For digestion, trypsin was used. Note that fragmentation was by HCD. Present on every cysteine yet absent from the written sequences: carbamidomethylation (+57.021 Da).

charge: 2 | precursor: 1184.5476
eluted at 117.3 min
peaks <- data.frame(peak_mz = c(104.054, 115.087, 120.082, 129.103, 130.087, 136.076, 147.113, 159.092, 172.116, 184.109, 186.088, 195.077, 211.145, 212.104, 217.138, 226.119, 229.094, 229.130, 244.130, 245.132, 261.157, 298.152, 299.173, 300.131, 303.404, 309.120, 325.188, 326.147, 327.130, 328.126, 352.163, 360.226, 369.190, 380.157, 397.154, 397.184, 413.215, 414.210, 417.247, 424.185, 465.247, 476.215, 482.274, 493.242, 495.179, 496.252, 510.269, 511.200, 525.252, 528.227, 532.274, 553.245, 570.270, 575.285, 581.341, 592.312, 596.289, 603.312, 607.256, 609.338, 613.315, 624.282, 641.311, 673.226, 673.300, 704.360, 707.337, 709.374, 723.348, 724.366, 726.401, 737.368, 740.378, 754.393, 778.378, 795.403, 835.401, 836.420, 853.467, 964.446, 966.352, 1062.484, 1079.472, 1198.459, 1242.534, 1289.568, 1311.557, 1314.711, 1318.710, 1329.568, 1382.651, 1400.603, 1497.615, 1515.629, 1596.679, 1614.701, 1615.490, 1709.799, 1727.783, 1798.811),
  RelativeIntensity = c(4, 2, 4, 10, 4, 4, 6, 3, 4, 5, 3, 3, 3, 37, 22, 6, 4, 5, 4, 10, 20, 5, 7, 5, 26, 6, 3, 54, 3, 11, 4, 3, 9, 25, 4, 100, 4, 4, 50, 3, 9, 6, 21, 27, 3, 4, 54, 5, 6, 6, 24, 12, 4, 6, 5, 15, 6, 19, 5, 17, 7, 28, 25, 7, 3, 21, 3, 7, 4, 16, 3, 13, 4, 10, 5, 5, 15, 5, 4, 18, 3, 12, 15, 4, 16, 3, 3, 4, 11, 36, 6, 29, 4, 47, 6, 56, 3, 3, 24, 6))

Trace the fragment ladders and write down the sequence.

Precursor at m/z 1184.5476 and 2+, hence neutral mass 2367.081 Da.

The y ions, taken from the C-terminus, build up from water plus a proton (19.018):
y1 147.113: +128.095 = K
y2 261.157: +114.044 = N
y3 360.226: +99.069 = V
y4 417.247: +57.021 = G
y5 532.274: +115.027 = D
y6 603.312: +71.038 = A
y7 704.360: +101.048 = T
y8 835.401: +131.041 = M
y9 964.446: +129.045 = E
y10 1079.472: +115.026 = D
y11 1242.534: +163.062 = Y
y12 1329.568: +87.034 = S
y13 1400.603: +71.035 = A
y14 1515.629: +115.026 = D
y15 1614.701: +99.072 = V
y16 1727.783: +113.082 = L/I
y17 1798.811: +71.028 = A
From the end of the y ladder to the whole peptide (MH+): 569.28 = residues left unassigned

b ladder (N-terminus first), start = proton (1.007):
b2 245.132: +244.125 = perhaps F + P, or L/I + M (order unknown)
b(n) 570.270: +325.138 = residues left unassigned
b(n) 641.311: +71.041 = A
b(n) 754.393: +113.082 = L/I
b(n) 853.467: +99.074 = V

From these steps alone: [244.125][325.138]ALVDASYDEMTADGVNK. Leu and Ile weigh the same, so both are written L.

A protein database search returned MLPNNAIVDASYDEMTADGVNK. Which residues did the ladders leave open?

244.125: ML, 244.125 by calculation
325.138: PNN, 325.139 by calculation
The whole peptide comes to 2367.072 Da, against 2367.081 measured.

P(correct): 99%
Peak assignments: 104.054 imm. M, 129.103 y1-H2O, 130.087 y1-NH3, 136.076 imm. Y, 147.113 y1, 184.109 internal PN-CO, 186.088 internal NA, 211.145 internal LP, 212.104 internal PN, 217.138 a2, 229.094 internal NN, 244.130 y2-NH3, 245.132 b2, 261.157 y2, 299.173 internal NAI, 300.131 internal NNA, 325.188 internal LPN, 326.147 internal PNN, 360.226 y3, 397.184 internal PNNA, 413.215 internal NNAI, 417.247 y4, 510.269 internal PNNAI, 532.274 y5, 553.245 b5-NH3, 570.270 b5, 603.312 y6, 609.338 internal PNNAIV, 613.315 a6, 624.282 b6-NH3, 641.311 b6, 704.360 y7, 726.401 a7, 737.368 b7-NH3, 754.393 b7, 835.401 y8, 853.467 b8, 964.446 y9, 1062.484 y20^2, 1079.472 y10, 1242.534 y11, 1311.557 y12-H2O, 1329.568 y12, 1400.603 y13, 1497.615 y14-H2O, 1515.629 y14, 1596.679 y15-H2O, 1614.701 y15, 1727.783 y16, 1798.811 y17